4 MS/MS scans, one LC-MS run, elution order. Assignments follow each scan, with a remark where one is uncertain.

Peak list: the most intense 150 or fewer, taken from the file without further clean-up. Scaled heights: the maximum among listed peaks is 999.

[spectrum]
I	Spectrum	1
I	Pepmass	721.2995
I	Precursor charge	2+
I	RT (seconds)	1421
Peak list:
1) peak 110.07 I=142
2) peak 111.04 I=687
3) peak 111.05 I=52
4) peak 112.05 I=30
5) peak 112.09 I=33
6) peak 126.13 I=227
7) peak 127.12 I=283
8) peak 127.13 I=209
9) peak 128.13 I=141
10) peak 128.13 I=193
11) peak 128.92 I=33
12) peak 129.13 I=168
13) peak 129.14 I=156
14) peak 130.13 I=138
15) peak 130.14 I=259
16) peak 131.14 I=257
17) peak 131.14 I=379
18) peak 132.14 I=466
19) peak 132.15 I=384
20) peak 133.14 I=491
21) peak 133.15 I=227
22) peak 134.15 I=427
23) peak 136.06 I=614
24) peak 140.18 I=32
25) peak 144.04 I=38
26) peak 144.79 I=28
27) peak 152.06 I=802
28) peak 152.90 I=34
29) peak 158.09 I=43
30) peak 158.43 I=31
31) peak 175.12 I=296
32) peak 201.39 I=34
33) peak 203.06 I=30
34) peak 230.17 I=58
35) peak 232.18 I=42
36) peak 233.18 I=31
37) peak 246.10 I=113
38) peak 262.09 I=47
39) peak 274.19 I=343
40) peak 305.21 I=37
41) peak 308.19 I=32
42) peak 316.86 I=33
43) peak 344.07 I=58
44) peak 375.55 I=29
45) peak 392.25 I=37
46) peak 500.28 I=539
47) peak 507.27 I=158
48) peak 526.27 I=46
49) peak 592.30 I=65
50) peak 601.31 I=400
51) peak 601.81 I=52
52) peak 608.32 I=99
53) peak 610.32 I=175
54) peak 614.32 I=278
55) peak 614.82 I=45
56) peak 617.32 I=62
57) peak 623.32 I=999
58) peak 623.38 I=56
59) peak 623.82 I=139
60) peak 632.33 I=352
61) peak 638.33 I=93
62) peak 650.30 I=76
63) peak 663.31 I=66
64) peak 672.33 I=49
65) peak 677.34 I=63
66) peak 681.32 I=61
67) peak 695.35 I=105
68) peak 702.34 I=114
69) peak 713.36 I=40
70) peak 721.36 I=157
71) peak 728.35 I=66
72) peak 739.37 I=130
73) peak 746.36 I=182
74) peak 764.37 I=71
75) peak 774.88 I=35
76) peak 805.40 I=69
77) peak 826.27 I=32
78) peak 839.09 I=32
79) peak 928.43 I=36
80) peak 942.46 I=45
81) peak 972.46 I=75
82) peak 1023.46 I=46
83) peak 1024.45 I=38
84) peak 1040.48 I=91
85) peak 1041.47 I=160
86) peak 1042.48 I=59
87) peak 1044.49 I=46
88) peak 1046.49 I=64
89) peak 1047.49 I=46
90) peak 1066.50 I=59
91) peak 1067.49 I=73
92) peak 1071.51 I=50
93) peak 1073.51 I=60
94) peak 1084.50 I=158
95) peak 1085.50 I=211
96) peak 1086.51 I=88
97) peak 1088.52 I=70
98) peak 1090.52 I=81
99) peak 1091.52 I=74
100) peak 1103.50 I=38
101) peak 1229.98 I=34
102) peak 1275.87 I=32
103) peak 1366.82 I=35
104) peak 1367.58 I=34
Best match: [+304.2071]-SDTS[+79.9663]S[+79.9663]PEVR, probability 95%
PTMs: a TMTpro tag on the N-terminus, phosphorylation on S4 and phosphorylation on S5; Backbone bonds with an ion: 6 of 8; Protein's organism: Homo sapiens
Ion assignments:
500.28: y4
133.14: reporter
132.14: reporter
134.15: reporter
132.15: reporter
131.14: reporter
274.19: y2
175.12: y1
127.12: reporter
130.14: reporter
131.14: reporter
126.13: reporter
133.15: reporter
127.13: reporter
128.13: reporter
129.13: reporter
507.27: b2
129.14: reporter
128.13: reporter
130.13: reporter
608.32: b3
677.34: b4-98
158.09: y1-17
305.21: tag ion
392.25: b1
112.09: immonium R-17

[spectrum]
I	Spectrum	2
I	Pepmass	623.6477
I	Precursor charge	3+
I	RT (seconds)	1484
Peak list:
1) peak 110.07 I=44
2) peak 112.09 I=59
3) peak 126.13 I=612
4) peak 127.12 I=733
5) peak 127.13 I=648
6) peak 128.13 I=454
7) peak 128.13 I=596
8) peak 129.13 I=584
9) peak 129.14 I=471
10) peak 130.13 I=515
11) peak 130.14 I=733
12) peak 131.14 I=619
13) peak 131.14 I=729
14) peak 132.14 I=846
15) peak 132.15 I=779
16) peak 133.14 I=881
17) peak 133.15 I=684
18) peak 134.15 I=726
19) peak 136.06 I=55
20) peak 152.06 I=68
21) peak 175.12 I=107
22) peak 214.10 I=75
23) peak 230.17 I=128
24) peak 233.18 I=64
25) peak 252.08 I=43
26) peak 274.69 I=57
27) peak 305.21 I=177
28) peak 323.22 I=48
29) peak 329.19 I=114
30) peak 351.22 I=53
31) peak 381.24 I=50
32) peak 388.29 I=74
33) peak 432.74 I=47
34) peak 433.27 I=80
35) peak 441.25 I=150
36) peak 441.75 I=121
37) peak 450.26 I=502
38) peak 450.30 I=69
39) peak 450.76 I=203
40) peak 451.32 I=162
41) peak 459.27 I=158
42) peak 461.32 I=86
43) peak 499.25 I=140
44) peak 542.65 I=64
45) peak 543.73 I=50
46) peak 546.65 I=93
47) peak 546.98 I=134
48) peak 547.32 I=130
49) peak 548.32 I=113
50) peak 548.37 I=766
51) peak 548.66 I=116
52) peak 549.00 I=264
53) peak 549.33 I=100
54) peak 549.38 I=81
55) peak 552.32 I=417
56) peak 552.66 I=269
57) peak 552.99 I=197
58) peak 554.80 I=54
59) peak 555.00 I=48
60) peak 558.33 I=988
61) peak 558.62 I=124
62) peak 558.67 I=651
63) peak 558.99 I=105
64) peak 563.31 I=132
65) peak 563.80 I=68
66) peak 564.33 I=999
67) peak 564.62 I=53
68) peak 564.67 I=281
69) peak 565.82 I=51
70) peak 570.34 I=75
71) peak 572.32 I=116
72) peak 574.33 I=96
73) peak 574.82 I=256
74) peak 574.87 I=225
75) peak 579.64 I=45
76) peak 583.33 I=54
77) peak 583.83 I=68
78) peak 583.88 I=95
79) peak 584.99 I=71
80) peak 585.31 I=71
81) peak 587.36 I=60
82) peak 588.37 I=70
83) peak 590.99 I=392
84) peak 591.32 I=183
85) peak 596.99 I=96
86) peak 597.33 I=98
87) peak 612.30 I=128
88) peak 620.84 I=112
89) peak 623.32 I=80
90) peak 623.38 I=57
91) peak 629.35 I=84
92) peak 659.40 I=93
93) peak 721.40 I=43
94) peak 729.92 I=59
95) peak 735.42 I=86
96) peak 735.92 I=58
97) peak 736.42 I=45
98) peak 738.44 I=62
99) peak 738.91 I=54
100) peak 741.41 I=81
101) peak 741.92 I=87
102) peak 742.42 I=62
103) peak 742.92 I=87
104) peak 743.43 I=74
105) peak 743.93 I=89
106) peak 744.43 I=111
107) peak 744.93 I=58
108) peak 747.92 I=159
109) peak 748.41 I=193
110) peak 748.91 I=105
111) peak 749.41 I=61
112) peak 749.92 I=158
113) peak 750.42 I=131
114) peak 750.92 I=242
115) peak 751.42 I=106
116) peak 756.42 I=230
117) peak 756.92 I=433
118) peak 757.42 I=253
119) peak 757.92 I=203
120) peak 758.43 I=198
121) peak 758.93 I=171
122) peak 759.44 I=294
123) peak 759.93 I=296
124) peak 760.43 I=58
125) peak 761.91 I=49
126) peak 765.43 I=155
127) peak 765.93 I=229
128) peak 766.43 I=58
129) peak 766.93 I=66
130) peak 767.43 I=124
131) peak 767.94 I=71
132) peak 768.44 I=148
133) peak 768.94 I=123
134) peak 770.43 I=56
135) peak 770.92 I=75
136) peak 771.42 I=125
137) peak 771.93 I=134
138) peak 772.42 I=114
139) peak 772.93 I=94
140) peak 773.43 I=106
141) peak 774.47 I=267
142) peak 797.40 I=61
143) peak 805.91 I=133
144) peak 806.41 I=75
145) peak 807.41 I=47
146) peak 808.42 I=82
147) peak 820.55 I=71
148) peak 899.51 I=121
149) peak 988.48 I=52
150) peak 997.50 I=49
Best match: [+304.2071]-RGS[+79.9663]RSS[+79.9663]PEPK[+304.2071], probability 50%; else [+304.2071]-RGSRS[+79.9663]S[+79.9663]PEPK[+304.2071], probability 40%; else [+304.2071]-RGS[+79.9663]RS[+79.9663]SPEPK[+304.2071], probability 10%
Same sequence; the site is what is uncertain.
Protein's organism: Homo sapiens
Ion assignments for the leading candidate:
133.14: reporter
132.14: reporter
132.15: reporter
548.37: y2
127.12: reporter
130.14: reporter
131.14: reporter
134.15: reporter
133.15: reporter
127.13: reporter
131.14: reporter
126.13: reporter
128.13: reporter
129.13: reporter
130.13: reporter
129.14: reporter
128.13: reporter
590.99: precursor-98(3+)
774.47: y4
591.32: precursor-98(3+)+i
305.21: tag ion
451.32: y1
499.25: b6-98(2+)
612.30: b8-98(2+)
659.40: y3-18
461.32: b1
587.36: b3-98
112.09: immonium R-17
274.69: y2(2+)
997.50: b6-98

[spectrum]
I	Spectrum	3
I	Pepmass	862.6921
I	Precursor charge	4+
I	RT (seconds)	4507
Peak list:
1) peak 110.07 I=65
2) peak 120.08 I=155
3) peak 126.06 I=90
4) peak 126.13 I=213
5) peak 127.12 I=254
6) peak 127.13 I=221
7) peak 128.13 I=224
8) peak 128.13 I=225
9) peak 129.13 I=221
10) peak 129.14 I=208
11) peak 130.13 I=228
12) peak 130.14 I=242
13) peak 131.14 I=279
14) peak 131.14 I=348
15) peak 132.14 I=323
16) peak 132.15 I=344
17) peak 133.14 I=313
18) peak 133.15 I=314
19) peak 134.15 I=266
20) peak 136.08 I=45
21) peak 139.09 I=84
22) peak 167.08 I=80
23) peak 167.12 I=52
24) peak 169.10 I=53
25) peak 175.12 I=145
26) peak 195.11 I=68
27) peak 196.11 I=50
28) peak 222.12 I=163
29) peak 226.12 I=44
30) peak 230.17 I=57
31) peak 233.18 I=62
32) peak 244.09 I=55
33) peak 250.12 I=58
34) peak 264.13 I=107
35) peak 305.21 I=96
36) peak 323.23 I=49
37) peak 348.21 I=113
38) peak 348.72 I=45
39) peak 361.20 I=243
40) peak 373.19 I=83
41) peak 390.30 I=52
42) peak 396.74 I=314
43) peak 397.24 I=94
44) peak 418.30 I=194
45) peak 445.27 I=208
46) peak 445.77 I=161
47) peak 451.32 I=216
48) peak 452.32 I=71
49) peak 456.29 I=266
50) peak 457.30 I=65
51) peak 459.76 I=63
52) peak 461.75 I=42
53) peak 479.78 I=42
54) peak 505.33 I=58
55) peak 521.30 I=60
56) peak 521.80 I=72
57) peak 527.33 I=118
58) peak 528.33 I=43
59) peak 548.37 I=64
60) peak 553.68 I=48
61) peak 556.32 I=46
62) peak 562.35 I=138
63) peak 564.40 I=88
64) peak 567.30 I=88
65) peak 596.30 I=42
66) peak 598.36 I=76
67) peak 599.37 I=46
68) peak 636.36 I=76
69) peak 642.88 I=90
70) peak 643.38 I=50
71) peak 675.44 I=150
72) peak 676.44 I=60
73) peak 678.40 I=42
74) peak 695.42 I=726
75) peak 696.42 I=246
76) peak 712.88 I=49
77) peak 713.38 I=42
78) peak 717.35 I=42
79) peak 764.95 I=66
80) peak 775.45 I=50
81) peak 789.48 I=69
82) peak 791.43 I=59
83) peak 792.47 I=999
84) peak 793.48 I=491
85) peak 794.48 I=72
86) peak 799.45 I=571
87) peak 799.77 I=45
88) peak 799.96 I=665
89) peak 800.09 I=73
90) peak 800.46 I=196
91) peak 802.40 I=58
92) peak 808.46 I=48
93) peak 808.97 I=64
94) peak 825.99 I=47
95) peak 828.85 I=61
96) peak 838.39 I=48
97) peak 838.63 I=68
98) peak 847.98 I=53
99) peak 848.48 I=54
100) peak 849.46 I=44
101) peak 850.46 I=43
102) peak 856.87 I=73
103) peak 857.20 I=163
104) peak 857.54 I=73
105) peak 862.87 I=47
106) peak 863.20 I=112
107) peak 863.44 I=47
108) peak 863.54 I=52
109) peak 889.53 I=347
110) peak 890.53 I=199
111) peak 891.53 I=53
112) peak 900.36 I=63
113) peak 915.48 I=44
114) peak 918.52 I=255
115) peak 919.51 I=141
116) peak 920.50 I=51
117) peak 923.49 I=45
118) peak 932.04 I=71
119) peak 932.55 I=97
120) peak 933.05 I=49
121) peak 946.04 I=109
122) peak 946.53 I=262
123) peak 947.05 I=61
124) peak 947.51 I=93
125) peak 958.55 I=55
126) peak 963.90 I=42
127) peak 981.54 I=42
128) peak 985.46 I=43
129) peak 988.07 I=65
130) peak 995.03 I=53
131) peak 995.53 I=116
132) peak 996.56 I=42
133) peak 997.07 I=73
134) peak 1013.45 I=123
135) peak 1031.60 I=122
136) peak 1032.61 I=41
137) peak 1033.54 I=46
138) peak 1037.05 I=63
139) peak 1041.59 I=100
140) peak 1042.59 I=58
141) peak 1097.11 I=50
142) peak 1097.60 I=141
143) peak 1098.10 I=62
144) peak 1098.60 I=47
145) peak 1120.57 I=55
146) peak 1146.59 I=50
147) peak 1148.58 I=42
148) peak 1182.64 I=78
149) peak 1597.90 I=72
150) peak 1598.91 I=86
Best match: [+304.2071]-LSGINEIPRPFS[+79.9663]PPVTSNTS[+79.9663]PPPAAPLAR, probability 98%
PTMs: a TMTpro tag on the N-terminus, phosphorylation on S12 and phosphorylation on S20; Backbone bonds with an ion: 17 of 28; Protein's organism: Homo sapiens
Ion assignments:
792.47: y8
695.42: y7
799.96: b12-98(2+)+i
799.45: b12-98(2+)
793.48: y8+i
131.14: reporter
889.53: y9
132.15: reporter
132.14: reporter
133.15: reporter
396.74: y8(2+)
133.14: reporter
131.14: reporter
456.29: y4
134.15: reporter
918.52: b6
127.12: reporter
696.42: y7+i
130.14: reporter
130.13: reporter
128.13: reporter
128.13: reporter
129.13: reporter
127.13: reporter
126.13: reporter
129.14: reporter
445.27: y9(2+)
890.53: a6
800.46: b12-98(2+)+2i
418.30: b1
445.77: y9(2+)+i
120.08: immonium F
675.44: b4
175.12: y1
562.35: b3
1031.60: b7
527.33: y5
995.53: b15(2+)+i
348.21: y7(2+)
946.04: b15-98(2+)
305.21: tag ion
397.24: y8(2+)+i
642.88: b9(2+)
1598.91: b12-98+i
598.36: y6
997.07: b16-98(2+)+i
1597.90: b12-98
794.48: y8+2i
789.48: b5
195.11: internal PP
764.95: b11(2+)
457.30: y4+i
1037.05: b16-17(2+)
676.44: b4+i
505.33: b2
958.55: y10-98
244.09: internal NE
848.48: b13-98(2+)+i
847.98: b13-98(2+)
995.03: b15(2+)
169.10: internal PA
891.53: a6+i
390.30: a1
167.12: internal PP-28
643.38: b9(2+)+i
775.45: y8-17
1097.11: b18-98(2+)
599.37: y6+i
348.72: y7(2+)+i
528.33: y5+i
479.78: y10-98(2+)
678.40: y7-17
596.30: internal PPVTSN
996.56: b16-98(2+)
1032.61: b7+i

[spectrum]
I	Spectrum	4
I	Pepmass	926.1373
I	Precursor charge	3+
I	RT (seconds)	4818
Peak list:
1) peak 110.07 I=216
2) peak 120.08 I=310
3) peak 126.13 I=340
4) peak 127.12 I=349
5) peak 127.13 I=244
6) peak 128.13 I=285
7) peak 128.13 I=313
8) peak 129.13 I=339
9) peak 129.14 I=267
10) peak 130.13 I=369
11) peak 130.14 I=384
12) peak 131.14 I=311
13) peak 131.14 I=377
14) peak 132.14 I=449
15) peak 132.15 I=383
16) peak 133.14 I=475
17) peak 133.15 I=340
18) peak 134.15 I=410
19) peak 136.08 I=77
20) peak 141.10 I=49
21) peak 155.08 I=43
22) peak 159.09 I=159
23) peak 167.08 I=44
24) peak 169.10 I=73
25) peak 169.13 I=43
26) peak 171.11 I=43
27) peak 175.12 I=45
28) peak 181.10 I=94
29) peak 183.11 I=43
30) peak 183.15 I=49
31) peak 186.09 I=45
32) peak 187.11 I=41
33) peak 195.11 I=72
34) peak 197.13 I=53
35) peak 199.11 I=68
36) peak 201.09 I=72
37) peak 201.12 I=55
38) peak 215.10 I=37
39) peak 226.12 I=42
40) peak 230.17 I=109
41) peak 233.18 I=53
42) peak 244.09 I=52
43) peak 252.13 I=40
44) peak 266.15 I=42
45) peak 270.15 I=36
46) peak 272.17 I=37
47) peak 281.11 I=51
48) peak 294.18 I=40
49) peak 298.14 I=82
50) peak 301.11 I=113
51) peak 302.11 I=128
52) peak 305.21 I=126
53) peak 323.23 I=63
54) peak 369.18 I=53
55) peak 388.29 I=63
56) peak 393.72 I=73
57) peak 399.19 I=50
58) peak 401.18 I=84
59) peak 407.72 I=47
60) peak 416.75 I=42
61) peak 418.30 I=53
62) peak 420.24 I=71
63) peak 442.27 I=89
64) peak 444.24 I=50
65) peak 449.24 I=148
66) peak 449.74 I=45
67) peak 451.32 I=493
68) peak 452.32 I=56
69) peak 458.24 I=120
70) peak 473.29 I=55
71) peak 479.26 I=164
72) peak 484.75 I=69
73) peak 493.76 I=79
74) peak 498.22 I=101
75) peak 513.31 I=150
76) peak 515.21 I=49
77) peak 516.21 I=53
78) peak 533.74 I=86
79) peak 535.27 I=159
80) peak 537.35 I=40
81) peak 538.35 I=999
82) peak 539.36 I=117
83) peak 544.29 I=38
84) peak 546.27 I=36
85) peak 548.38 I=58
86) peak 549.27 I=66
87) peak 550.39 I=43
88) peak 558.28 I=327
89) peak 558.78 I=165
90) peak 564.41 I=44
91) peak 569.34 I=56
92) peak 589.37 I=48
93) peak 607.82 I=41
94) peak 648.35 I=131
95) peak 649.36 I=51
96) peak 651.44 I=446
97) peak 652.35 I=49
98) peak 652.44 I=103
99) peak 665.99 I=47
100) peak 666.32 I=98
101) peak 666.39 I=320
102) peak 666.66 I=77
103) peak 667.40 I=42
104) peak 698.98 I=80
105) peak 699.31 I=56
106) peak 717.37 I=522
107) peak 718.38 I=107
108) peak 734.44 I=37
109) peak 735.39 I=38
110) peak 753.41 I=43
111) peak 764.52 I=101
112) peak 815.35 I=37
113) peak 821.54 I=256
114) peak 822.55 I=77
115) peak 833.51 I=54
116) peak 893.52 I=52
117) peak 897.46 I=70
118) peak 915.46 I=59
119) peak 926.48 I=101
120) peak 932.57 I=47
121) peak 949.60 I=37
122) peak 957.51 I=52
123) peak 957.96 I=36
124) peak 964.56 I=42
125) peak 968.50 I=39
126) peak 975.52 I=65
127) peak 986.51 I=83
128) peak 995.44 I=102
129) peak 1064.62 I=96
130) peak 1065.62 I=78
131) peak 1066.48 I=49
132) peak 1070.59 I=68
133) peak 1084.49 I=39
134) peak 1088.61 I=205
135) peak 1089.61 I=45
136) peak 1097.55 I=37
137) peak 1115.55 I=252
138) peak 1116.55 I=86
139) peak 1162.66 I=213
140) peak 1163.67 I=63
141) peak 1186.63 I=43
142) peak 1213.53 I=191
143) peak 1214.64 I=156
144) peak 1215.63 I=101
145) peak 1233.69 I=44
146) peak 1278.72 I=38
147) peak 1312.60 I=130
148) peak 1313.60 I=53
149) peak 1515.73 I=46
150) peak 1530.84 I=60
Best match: [+304.2071]-DDLS[+79.9663]PTAEVWDVDQGLISK[+304.2071], probability 99%
PTMs: a TMTpro tag on the N-terminus, phosphorylation on S4 and a TMTpro tag on K19; Backbone bonds with an ion: 15 of 18; Protein's organism: Homo sapiens
Ion assignments:
538.35: y2
717.37: b4-98
451.32: y1
133.14: reporter
132.14: reporter
651.44: y3
134.15: reporter
130.14: reporter
132.15: reporter
131.14: reporter
130.13: reporter
127.12: reporter
133.15: reporter
126.13: reporter
129.13: reporter
128.13: reporter
131.14: reporter
128.13: reporter
129.14: reporter
821.54: y5
1115.55: b8-98
127.13: reporter
1213.53: b8
159.09: immonium W
535.27: b2
648.35: b3
1312.60: b9
302.11: internal WD
305.21: tag ion
539.36: y2+i
301.11: internal DQG
718.38: b4-98+i
652.44: y3+i
995.44: b6-18
764.52: y4
1064.62: y7
181.10: internal PT-18
1116.55: b8-98+i
401.18: internal VWD
986.51: b7-98
1065.62: y7+i
822.55: y5+i
201.09: internal AE
420.24: b1
199.11: internal PT
452.32: y1+i
201.12: internal IS
1313.60: b9+i
516.21: internal WDVD
244.09: internal DQ
399.19: internal PTAE
1066.48: b7-18
932.57: y6-17
1515.73: b11-98
186.09: internal QG
183.11: internal IS-18
171.11: internal GL
187.11: internal DV-28
252.13: internal PTA-18
1084.49: b7
1278.72: y9
815.35: b4
949.60: y6
215.10: internal DV
270.15: internal PTA

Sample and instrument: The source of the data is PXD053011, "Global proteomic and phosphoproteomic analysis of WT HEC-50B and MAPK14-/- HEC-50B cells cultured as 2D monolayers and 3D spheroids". Biological source: Homo sapiens. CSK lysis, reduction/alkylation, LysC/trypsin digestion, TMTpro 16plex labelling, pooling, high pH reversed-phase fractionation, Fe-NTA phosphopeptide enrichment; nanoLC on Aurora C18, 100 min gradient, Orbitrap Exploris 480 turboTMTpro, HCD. Proteolysis: trypsin. Recorded with HCD fragmentation (instrument: Orbitrap Exploris 480).